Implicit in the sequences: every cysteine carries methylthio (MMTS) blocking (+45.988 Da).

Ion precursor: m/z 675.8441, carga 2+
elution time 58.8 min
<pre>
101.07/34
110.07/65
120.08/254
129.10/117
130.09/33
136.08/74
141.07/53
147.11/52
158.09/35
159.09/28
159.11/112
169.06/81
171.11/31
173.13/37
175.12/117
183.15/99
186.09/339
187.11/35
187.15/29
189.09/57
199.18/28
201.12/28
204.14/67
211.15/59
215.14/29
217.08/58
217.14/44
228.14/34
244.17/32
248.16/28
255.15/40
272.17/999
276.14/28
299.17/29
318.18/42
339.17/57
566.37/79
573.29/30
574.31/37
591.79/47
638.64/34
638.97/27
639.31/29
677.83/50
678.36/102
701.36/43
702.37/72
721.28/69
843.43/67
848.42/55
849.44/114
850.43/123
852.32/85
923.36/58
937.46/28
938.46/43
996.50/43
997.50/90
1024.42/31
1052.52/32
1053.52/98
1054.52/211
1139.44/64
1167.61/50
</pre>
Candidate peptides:
* ANLGFFQSVDPR (firm, 99%)
Modified residues: none
Monoisotopic mass: 1349.6728 Da
Explained intensity: 47%
Cleavages seen: 6 of 11
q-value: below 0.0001
Observed mass: 1349.674 Da
Residues the ladder does not order: A1-N2, G4-F5, Q7-D10
Labelled peaks:
101.07: Imm-Q
120.08: Imm-F
158.09: a2
159.11: int(SV-CO)
169.06: b2-NH3
171.11: int(LG)
175.12: y1
186.09: b2
187.11: int(SV)
228.14: int(NL)
255.15: y2-NH3
272.17: y2
276.14: int(FQ)
299.17: b3
339.17: b4-NH3
574.31: y10-H2O 2+
701.36: y6
848.42: y7
1052.52: y9

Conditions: The specimen is from Saccharomyces cerevisiae. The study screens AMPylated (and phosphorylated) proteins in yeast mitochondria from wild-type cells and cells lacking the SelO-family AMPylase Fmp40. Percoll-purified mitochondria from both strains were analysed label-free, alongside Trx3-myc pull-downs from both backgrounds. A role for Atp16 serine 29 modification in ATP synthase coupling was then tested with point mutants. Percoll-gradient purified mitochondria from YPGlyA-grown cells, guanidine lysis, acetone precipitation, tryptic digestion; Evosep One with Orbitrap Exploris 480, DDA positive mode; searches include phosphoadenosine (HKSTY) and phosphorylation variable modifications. Sample details: material: mitochondria; method: Orbitrap Exploris 480, DDA positive mode. For digestion, trypsin was used.